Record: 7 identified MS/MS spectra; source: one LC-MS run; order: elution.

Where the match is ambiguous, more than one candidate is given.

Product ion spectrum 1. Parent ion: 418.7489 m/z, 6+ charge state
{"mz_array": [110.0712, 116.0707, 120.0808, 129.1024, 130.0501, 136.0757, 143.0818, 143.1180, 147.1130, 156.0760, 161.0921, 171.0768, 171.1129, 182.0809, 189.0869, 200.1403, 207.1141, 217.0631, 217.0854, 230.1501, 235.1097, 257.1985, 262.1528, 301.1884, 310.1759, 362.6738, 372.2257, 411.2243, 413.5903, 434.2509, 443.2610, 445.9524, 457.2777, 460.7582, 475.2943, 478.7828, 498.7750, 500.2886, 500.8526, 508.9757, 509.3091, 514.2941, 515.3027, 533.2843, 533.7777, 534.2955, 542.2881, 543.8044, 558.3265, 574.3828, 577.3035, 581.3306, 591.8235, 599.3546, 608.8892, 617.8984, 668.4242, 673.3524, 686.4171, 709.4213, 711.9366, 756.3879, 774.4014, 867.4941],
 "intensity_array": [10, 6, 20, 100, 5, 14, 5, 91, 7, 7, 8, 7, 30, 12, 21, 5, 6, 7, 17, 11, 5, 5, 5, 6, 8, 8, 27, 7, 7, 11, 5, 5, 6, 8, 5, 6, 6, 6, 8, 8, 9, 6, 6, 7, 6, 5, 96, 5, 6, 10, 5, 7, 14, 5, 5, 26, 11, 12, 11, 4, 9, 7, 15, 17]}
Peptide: KATAAGVKQTESTSFLEKKVKKK
Reliability: 99%
From protein: Proteasome subunit alpha type-6 (PSMA6, P60900)
Location: 164-186
Species: Homo sapiens
Identified fragments: 147.1130 -> y1, 500.8526 -> y8 2+, 574.3828 -> y9 2+, 617.8984 -> y10 2+, 668.4242 -> y11 2+, 445.9524 -> y11 3+, 711.9366 -> y12 2+, 200.1403 -> b2, 301.1884 -> b3, 372.2257 -> b4, 443.2610 -> b5, 500.2886 -> b6, 599.3546 -> b7, 478.7828 -> b10 2+, 129.1024 -> y1-H2O, 257.1985 -> y2-H2O, 608.8892 -> y10-H2O 2+, 534.2955 -> b11-H2O 2+, 457.2777 -> int. VKQT, 120.0808 -> imm F
Looks chimeric with: AVSEGTKAVTKY (3+, m/z 418.56): 171.1129 -> b2, 182.0809 -> y1, 310.1759 -> y2, 411.2243 -> y3, 581.3306 -> y5, 673.3524 -> b7, 867.4941 -> y8

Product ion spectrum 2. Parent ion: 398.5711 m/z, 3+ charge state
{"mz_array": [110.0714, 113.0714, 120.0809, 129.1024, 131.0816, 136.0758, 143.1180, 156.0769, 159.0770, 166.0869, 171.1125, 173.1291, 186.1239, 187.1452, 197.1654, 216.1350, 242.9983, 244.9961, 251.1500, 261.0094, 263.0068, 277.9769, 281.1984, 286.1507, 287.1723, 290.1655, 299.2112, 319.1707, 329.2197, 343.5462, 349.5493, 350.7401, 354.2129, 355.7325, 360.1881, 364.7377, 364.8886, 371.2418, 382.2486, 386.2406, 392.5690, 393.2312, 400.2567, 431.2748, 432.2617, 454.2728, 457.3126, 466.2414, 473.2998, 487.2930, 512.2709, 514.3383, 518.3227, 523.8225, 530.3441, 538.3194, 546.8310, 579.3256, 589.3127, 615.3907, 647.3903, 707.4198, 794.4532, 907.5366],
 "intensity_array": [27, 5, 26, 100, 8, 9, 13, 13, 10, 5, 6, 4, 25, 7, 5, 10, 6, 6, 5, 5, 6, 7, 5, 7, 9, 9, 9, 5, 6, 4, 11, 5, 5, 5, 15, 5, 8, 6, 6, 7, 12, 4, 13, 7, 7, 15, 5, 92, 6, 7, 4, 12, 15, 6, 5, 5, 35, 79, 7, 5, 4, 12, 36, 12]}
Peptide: TGKISKLGRSF
Reliability: 99%
From protein: RuvB-like 2 (RUVBL2, Q9Y230)
Location: 199-209
Species: Homo sapiens
Identified fragments: 166.0869 -> y1, 466.2414 -> y4, 579.3256 -> y5, 290.1655 -> y5 2+, 707.4198 -> y6, 354.2129 -> y6 2+, 794.4532 -> y7, 907.5366 -> y8, 454.2728 -> y8 2+, 518.3227 -> y9 2+, 546.8310 -> y10 2+, 364.8886 -> y10 3+, 159.0770 -> b2, 287.1723 -> b3, 400.2567 -> b4, 487.2930 -> b5, 364.7377 -> b7 2+, 538.3194 -> y10-NH3 2+, 382.2486 -> b4-H2O, 355.7325 -> b7-H2O 2+, 131.0816 -> a2, 392.5690 -> p-H2O 3+, 143.1180 -> int. LG-CO, 171.1125 -> int. LG, 186.1239 -> int. GK, 216.1350 -> int. SK, 299.2112 -> int. GKI, 329.2197 -> int. KIS, 386.2406 -> int. GKIS, 457.3126 -> int. KISK, 120.0809 -> imm F

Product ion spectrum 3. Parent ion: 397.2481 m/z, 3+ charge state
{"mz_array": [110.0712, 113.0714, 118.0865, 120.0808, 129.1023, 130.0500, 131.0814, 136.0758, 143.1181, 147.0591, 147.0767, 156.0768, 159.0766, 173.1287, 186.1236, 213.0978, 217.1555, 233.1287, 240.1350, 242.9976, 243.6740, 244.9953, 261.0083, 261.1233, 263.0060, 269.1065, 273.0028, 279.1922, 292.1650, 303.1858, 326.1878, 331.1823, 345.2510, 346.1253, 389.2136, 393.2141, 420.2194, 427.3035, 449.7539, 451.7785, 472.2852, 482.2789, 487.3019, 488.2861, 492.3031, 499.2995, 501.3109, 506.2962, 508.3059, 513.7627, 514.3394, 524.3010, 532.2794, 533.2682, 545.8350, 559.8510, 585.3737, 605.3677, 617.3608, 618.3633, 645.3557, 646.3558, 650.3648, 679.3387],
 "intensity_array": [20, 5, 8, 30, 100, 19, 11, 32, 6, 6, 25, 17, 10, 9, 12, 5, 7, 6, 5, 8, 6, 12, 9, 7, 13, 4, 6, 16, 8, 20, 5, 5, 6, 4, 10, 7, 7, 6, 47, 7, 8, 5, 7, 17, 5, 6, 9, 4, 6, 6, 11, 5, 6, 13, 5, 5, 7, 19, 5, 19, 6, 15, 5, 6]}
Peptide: ASGKKIPYKVV
Reliability: 99%
From protein: UDP-glucose 4-epimerase (GALE, Q14376)
Location: 287-297
Species: Homo sapiens
Identified fragments: 118.0865 -> y1, 217.1555 -> y2, 345.2510 -> y3, 173.1287 -> y3 2+, 605.3677 -> y5, 303.1858 -> y5 2+, 559.8510 -> y10 2+, 159.0766 -> b2, 472.2852 -> b5, 585.3737 -> b6, 487.3019 -> b9 2+, 326.1878 -> b4-H2O, 131.0814 -> a2, 427.3035 -> int. GKKI, 488.2861 -> int. PYKV, 136.0758 -> imm Y

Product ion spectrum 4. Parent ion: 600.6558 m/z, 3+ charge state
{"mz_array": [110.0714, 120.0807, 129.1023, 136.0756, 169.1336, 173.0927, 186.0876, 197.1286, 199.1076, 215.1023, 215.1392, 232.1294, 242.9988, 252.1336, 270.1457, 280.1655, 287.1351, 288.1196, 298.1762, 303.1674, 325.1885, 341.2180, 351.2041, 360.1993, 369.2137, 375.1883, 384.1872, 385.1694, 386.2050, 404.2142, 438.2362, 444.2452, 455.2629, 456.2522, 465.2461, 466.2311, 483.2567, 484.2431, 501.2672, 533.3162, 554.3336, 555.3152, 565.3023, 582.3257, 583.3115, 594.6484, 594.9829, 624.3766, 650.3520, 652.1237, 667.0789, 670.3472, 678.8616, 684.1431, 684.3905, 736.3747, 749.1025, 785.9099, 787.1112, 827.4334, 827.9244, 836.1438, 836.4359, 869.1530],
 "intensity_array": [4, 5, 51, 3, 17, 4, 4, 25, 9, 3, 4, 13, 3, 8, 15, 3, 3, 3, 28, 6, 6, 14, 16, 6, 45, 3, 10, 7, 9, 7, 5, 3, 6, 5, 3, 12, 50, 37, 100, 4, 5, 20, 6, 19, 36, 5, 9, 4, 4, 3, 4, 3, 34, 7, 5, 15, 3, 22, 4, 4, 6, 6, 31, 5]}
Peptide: KTVDGPSGKLWRDGRGA
Reliability: 90%
From protein: Glyceraldehyde-3-phosphate dehydrogenase (GAPDH, P04406)
Location: 186-202
Species: Homo sapiens
Identified fragments: 360.1993 -> y4, 650.3520 -> y12 2+, 678.8616 -> y13 2+, 736.3747 -> y14 2+, 785.9099 -> y15 2+, 836.4359 -> y16 2+, 444.2452 -> b4, 501.2672 -> b5, 670.3472 -> y13-NH3 2+, 827.9244 -> y16-NH3 2+, 483.2567 -> b5-H2O, 484.2431 -> b5-NH3, 594.6484 -> p-H2O 3+, 594.9829 -> p-NH3 3+, 215.1023 -> int. VD

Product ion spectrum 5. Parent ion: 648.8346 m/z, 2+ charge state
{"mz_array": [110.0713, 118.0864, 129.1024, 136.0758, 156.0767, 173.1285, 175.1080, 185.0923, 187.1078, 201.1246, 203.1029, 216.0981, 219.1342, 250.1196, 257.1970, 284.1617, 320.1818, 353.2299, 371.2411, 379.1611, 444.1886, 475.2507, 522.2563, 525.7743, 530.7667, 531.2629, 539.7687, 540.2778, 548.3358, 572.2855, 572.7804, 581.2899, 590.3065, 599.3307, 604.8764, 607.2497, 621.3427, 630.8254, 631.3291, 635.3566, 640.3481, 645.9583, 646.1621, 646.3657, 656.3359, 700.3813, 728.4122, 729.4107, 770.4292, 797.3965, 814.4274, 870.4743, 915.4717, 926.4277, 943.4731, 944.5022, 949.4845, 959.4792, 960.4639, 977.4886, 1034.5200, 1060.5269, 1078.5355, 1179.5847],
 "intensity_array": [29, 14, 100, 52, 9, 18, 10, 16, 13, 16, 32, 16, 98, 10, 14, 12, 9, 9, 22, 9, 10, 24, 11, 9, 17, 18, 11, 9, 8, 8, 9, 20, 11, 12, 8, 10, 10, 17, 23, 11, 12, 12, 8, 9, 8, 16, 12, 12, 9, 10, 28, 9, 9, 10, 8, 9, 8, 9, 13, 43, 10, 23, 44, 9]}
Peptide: KKNPMTNYTTV
Reliability: 99%
Identified fragments: 118.0864 -> y1, 219.1342 -> y2, 320.1818 -> y3, 926.4277 -> y8, 257.1970 -> b2, 371.2411 -> b3, 599.3307 -> b5, 700.3813 -> b6, 814.4274 -> b7, 977.4886 -> b8, 1078.5355 -> b9, 539.7687 -> b9 2+, 1179.5847 -> b10, 201.1246 -> y2-H2O, 353.2299 -> b3-H2O, 797.3965 -> b7-NH3, 959.4792 -> b8-H2O, 960.4639 -> b8-NH3, 1060.5269 -> b9-H2O, 530.7667 -> b9-H2O 2+, 531.2629 -> b9-NH3 2+, 581.2899 -> b10-H2O 2+, 175.1080 -> int. TT-CO, 185.0923 -> int. TT-H2O, 203.1029 -> int. TT, 216.0981 -> int. TN, 379.1611 -> int. TNY, 444.1886 -> int. NPMT, 136.0758 -> imm Y

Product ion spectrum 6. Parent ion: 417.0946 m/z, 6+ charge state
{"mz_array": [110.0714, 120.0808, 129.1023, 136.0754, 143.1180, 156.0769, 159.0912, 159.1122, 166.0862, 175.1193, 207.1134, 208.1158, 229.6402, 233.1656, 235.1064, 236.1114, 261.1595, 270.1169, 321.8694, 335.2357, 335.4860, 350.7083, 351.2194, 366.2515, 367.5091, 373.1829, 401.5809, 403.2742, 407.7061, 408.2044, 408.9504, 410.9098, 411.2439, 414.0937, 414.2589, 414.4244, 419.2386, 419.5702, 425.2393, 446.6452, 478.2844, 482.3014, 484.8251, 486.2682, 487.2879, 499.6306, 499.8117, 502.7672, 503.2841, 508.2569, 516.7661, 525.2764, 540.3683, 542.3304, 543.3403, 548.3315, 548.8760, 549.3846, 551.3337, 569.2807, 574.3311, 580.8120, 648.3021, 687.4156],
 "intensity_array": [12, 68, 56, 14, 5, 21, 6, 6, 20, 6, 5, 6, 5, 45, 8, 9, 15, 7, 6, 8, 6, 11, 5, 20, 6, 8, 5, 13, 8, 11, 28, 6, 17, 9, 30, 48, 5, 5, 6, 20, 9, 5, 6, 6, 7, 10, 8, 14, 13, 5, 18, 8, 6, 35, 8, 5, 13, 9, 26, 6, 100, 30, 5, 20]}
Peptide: SREIFRNEKLKKVVRLARVR
Reliability: 90%
From protein: DNA-directed RNA polymerases I and III subunit RPAC1 (POLR1C, O15160)
Location: 284-303
Species: Homo sapiens
Identified fragments: 175.1193 -> y1, 484.8251 -> y8 2+, 548.8760 -> y9 2+, 366.2515 -> y9 3+, 408.9504 -> y10 3+, 446.6452 -> y11 3+, 373.1829 -> b3, 486.2682 -> b4, 516.7661 -> b8 2+, 580.8120 -> b9 2+, 425.2393 -> b10 3+, 540.3683 -> y9-NH3 2+, 508.2569 -> b8-NH3 2+, 414.0937 -> p-H2O 6+, 414.2589 -> p-NH3 6+, 120.0808 -> imm F, 414.4244 -> p-NH3 6+ 13C

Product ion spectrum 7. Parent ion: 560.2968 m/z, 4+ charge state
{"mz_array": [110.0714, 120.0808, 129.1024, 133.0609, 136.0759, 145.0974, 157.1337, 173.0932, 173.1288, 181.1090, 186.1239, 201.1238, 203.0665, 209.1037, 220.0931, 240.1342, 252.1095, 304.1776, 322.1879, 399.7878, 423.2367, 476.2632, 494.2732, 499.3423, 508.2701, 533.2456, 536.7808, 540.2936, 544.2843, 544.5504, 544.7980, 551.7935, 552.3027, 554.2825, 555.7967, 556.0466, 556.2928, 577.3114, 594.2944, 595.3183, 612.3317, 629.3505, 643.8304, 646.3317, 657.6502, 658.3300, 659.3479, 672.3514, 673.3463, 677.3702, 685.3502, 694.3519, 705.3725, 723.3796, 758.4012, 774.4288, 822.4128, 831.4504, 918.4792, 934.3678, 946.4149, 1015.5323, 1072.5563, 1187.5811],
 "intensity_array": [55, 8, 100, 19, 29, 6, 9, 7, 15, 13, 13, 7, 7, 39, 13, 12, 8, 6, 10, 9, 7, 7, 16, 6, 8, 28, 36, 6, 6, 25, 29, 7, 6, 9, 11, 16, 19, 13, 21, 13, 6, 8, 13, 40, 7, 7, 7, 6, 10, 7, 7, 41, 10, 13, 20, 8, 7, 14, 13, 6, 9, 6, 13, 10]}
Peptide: HAITATQKTVDGPSGKLWRDG
Reliability: 99%
From protein: Glyceraldehyde-3-phosphate dehydrogenase (GAPDH, P04406)
Location: 179-199
Species: Homo sapiens
Identified fragments: 533.2456 -> y4, 646.3317 -> y5, 774.4288 -> y6, 831.4504 -> y7, 918.4792 -> y8, 1015.5323 -> y9, 508.2701 -> y9 2+, 1072.5563 -> y10, 536.7808 -> y10 2+, 1187.5811 -> y11, 594.2944 -> y11 2+, 643.8304 -> y12 2+, 694.3519 -> y13 2+, 758.4012 -> y14 2+, 209.1037 -> b2, 322.1879 -> b3, 423.2367 -> b4, 494.2732 -> b5, 595.3183 -> b6, 723.3796 -> b7, 685.3502 -> y13-H2O 2+, 304.1776 -> b3-H2O, 476.2632 -> b5-H2O, 577.3114 -> b6-H2O, 705.3725 -> b7-H2O, 181.1090 -> a2, 555.7967 -> p-H2O 4+, 145.0974 -> int. TA-CO, 173.0932 -> int. TA, 173.1288 -> int. TV-CO, 186.1239 -> int. GK, 201.1238 -> int. TV, 110.0714 -> imm H, 556.0466 -> p-H2O 4+ 13C, 556.2928 -> p-H2O 4+ 13C2

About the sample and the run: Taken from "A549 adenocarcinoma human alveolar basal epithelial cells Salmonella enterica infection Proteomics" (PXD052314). Organisms in this study: Escherichia coli and Homo sapiens. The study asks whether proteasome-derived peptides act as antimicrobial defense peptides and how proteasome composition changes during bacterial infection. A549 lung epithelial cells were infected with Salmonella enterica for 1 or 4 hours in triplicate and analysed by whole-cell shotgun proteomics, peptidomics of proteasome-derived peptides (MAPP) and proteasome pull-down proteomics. Conditions of this sample: strain: A549; material: cells. No protease step here; the peptides were measured undigested. Fragmentation was carried out by HCD, with Orbitrap Exploris 480 as the instrument.